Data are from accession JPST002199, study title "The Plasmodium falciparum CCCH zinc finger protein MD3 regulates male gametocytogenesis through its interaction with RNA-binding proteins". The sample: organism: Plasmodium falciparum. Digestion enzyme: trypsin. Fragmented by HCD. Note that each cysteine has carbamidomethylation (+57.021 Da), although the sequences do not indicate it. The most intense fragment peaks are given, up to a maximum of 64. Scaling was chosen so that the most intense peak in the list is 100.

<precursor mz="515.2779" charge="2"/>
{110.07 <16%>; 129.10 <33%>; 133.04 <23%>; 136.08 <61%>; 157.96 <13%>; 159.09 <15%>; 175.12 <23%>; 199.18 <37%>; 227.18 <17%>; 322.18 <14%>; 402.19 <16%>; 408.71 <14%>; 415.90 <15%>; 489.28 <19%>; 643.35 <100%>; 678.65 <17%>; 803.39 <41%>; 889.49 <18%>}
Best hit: ILCPGSGLGR
Match probability: 0.90
Could also be: none in contention
Modifications: only the fixed ones | Error: -2.4 ppm | Bonds covered: 4 of 9 | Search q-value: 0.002 | Observed mass: 1028.541 Da | Order not fixed by the main ion series: P4-G5, S6-G9
Assigned peaks:
{110.07 <16%> ?; 129.10 <33%> ?; 133.04 <23%> immonium C(cam); 136.08 <61%> ?; 157.96 <13%> ?; 159.09 <15%> ?; 175.12 <23%> y1; 199.18 <37%> a2; 227.18 <17%> b2; 322.18 <14%> y7²⁺; 402.19 <16%> y8²⁺; 408.71 <14%> ?; 415.90 <15%> ?; 489.28 <19%> y5; 643.35 <100%> y7; 678.65 <17%> ?; 803.39 <41%> y8; 889.49 <18%> ?}